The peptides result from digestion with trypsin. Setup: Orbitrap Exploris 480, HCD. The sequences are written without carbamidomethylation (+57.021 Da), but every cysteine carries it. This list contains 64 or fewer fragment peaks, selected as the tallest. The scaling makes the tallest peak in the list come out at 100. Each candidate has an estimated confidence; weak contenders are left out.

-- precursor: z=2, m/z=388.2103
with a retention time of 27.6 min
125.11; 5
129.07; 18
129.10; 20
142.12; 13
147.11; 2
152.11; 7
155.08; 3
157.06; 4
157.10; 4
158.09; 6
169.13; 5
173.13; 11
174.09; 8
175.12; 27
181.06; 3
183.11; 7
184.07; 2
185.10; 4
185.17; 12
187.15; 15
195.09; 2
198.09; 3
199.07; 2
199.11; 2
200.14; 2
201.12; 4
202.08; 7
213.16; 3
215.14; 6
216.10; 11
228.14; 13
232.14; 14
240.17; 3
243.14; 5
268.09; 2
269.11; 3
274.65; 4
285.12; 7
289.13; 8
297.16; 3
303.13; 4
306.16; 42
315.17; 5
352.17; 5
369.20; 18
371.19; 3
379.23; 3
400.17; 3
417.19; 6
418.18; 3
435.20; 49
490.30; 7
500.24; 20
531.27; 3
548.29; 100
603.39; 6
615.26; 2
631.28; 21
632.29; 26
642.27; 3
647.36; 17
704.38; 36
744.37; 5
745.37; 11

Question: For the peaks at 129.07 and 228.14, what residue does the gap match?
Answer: The interval measures 99.07 and matches valine (V), residue mass 99.07.

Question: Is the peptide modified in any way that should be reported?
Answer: No reportable modification.

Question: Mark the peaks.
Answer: 175.12 = y1 +R, 306.16 = y2 +M, 435.20 = y3 +E, 548.29 = y4 +I, 274.65 = y4²⁺, 647.36 = y5 +V, 704.38 = y6 +G, 129.07 = b2 +AG, 228.14 = b3 +V, 158.09 = y1-NH3, 289.13 = y2-NH3, 417.19 = y3-H2O, 418.18 = y3-NH3, 531.27 = y4-NH3, 200.14 = a3, 129.10 = int(GV-CO), 157.10 = int(GV), 185.17 = int(VI-CO), 213.16 = int(VI), 215.14 = int(IE-CO), 243.14 = int(IE)

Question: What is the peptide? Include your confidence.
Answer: AGVIEMR (almost certain)

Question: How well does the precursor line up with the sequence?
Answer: The calculated m/z is 388.2102, so the error is +0.3 ppm.

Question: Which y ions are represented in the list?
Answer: y1, y2, y3, y4, y5 and y6.

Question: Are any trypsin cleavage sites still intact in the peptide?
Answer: No missed sites.

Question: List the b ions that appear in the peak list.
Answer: b2 and b3.